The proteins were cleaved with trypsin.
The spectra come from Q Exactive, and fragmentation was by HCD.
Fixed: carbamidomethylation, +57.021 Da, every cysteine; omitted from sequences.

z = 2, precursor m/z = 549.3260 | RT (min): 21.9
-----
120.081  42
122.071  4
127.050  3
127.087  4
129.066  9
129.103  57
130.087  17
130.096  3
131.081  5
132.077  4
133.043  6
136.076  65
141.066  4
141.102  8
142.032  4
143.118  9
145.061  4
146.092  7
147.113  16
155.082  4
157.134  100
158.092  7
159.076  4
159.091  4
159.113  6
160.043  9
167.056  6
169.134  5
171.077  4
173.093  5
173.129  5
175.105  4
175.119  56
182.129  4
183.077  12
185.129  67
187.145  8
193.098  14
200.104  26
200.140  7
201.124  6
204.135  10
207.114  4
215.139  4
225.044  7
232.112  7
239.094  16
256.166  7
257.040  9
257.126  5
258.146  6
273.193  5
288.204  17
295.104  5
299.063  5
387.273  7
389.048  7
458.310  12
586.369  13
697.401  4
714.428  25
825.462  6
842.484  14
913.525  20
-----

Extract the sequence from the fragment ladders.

Charge 2+ and m/z 549.3260 put the neutral mass of the precursor at 1096.637 Da.

The y series goes from the C-terminus, and its starting value is water plus a proton (19.018):
y1 175.119: +156.101 = R
y2 288.204: +113.085 = L/I
y3 387.273: +99.069 = V
y4 458.310: +71.037 = A
y5 586.369: +128.059 = Q
y6 714.428: +128.059 = Q
y7 842.484: +128.056 = Q
y8 913.525: +71.041 = A
From the final y ion to the whole peptide (MH+): 184.12 = maybe A + L/I; order not shown

Take a proton (1.007) as the start and read the b series from the N-terminus:
b2 185.129: +184.122 = maybe A + L/I; order not shown
b3 256.166: +71.037 = A

These steps get as far as [gap 184.122]AQQQAVLR, leaving the gaps open. L = Leu or Ile.

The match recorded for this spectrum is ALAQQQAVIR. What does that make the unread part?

- AL: calculated 184.121, observed 184.122
The peptide's calculated mass is 1096.635 Da.

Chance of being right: 99%
Explained peaks: a2 = 157.134 | y1-NH3 = 158.092 | y1 = 175.119 | b2 = 185.129 | int AQ = 200.104 | b3 = 256.166 | int QQ = 257.126 | y2 = 288.204 | y3 = 387.273 | y4 = 458.310 | y5 = 586.369 | y6-NH3 = 697.401 | y6 = 714.428 | y7-NH3 = 825.462 | y7 = 842.484 | y8 = 913.525